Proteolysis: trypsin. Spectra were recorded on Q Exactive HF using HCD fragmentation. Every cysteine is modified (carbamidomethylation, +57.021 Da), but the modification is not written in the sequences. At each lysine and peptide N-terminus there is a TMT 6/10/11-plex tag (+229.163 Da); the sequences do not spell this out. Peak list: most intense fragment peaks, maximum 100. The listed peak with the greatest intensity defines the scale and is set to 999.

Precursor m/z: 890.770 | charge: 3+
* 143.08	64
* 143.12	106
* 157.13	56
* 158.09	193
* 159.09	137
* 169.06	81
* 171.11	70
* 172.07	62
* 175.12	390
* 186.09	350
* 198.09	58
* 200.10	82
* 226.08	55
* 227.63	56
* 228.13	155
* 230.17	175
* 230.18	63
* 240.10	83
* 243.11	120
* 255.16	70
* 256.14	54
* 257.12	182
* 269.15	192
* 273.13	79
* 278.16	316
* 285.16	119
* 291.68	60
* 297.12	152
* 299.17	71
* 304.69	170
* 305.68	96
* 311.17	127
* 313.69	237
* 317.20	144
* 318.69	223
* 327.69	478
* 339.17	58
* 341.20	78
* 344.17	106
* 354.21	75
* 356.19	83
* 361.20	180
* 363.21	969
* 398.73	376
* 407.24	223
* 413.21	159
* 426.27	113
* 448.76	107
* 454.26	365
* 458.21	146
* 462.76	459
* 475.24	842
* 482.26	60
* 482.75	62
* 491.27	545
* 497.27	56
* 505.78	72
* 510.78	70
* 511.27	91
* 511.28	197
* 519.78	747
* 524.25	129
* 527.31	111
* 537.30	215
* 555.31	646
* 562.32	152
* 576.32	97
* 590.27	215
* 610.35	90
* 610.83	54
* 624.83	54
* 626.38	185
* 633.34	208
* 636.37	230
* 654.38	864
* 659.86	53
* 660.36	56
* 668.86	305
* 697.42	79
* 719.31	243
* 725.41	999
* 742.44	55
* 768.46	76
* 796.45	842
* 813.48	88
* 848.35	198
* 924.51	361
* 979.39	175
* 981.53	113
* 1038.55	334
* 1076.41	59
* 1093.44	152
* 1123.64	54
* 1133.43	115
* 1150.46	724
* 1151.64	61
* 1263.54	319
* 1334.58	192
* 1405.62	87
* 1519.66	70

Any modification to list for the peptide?
Nope.

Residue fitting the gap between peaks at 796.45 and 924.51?
Taking the difference yields 128.06, in agreement with glutamine (Q), residue mass 128.06.

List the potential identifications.
SHTVAAQGGINAALGNMEEDNWR (confidence 99%)

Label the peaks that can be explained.
143.08: int. AA | 143.12: int. VA-CO | 158.09: y1-NH3 | 159.09: immonium W | 171.11: int. VA | 172.07: int. GN | 175.12: y1 | 186.09: int. QG | 200.10: int. AQ | 227.63: b2²⁺ | 228.13: int. IN | 230.17: tag ion | 243.11: int. QGG | 257.12: int. AQG | 269.15: b3-H2O²⁺ | 278.16: b3²⁺ | 285.16: int. GIN | 299.17: int. INA | 317.20: b1 | 318.69: b4-H2O²⁺ | 327.69: b4²⁺ | 344.17: y2-NH3 | 354.21: b5-H2O²⁺ | 356.19: int. QGGI | 361.20: y2 | 363.21: b5²⁺ | 398.73: b6²⁺ | 426.27: a2 | 454.26: b2 | 458.21: y3-NH3 | 462.76: b7²⁺ | 475.24: y3 | 482.26: b8-H2O²⁺ | 482.75: b8-NH3²⁺ | 491.27: b8²⁺ | 510.78: b9-H2O²⁺ | 511.27: b9-NH3²⁺ | 519.78: b9²⁺ | 527.31: a3 | 537.30: b3-H2O | 555.31: b3 | 576.32: b10²⁺ | 590.27: y4 | 624.83: b11-NH3²⁺ | 626.38: a4 | 633.34: b11²⁺ | 636.37: b4-H2O | 654.38: b4 | 659.86: b12-H2O²⁺ | 660.36: b12-NH3²⁺ | 668.86: b12²⁺ | 697.42: a5 | 719.31: y5 | 725.41: b5 | 768.46: a6 | 796.45: b6 | 848.35: y6 | 924.51: b7 | 979.39: y7 | 981.53: b8 | 1038.55: b9 | 1076.41: y8-NH3 | 1093.44: y8 | 1123.64: a10 | 1133.43: y9-NH3 | 1150.46: y9 | 1151.64: b10 | 1263.54: y10 | 1334.58: y11 | 1405.62: y12 | 1519.66: y13

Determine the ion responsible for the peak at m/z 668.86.
The peak at m/z 668.86 belongs to b12²⁺, i.e. the first 12 residues (SHTVAAQGGINA), charge 2+.